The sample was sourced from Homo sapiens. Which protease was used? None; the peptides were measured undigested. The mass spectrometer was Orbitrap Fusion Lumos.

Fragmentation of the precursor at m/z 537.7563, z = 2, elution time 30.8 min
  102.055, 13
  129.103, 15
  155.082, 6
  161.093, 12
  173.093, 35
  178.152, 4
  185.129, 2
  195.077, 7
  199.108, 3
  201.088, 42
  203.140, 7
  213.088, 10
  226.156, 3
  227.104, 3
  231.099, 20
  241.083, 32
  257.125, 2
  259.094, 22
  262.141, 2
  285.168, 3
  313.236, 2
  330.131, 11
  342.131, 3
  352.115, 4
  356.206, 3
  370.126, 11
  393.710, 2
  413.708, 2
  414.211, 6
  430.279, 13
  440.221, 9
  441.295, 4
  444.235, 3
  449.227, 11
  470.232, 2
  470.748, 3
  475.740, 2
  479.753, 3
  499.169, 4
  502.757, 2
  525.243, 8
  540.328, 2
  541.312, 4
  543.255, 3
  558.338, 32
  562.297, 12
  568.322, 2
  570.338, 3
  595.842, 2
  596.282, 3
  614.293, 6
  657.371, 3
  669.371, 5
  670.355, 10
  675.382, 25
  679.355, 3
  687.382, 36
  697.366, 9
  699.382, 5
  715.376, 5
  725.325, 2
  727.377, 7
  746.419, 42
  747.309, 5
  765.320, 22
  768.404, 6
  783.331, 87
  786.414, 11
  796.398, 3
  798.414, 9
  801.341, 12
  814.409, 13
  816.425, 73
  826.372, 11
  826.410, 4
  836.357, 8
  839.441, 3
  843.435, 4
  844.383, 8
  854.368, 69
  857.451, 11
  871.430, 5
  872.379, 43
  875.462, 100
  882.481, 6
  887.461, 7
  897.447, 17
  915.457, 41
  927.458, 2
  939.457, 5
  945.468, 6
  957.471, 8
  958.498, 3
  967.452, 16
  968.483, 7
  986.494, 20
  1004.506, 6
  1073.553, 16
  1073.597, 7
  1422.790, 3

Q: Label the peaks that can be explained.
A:
mz,ion
203.140,y2
430.279,y4
558.338,y5
687.382,y6
816.425,y7
945.468,y8
259.094,b2
801.341,b6
872.379,b7
185.129,y2-18
541.312,y5-17
669.371,y6-18
670.355,y6-17
798.414,y7-18
927.458,y8-18
241.083,b2-18
370.126,b3-18
499.169,b4-18
783.331,b6-18
854.368,b7-18
967.452,b8-18
102.055,a1
231.099,a2
844.383,a7
285.168,internal QR
356.206,internal QRA
414.211,internal EQR
543.255,internal EEQR

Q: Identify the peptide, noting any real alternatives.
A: EEEEQRAIA
Reliability: secure, 99%

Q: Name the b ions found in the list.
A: b2, b6 and b7.

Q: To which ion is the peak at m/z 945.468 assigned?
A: At m/z 945.468: y8, corresponding to the last 8 residues (EEEQRAIA), charge 1+.